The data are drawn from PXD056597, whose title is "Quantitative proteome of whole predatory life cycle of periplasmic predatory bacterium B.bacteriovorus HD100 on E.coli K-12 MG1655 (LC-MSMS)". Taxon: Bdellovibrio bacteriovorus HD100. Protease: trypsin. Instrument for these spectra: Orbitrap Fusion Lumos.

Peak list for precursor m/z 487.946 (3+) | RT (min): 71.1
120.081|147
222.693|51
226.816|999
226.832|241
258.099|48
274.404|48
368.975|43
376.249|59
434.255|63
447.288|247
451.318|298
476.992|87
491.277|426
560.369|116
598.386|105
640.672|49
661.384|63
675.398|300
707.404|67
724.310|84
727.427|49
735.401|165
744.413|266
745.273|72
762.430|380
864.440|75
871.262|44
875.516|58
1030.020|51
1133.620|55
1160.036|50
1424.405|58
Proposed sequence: [TMTpro]-EGPFEFK[TMTpro]
Confidence: 98%
Alternative assignments: none
Modified residues: a TMTpro tag on the N-terminus and a TMTpro tag on K7
Elemental formula: C57[13C]14H106N10[15N]4O18
Monoisotopic mass: 1460.8161 Da
Matched intensity: 29%
Organism: Bdellovibrio bacteriovorus
Interpreted peaks:
| m/z | ion |
|---|---|
| 120.081 | imm. F |
| 434.255 | b1 |
| 451.318 | y1 |
| 491.277 | b2 |
| 598.386 | y2 |
| 707.404 | a4 |
| 727.427 | y3 |
| 735.401 | b4 |
| 864.440 | b5 |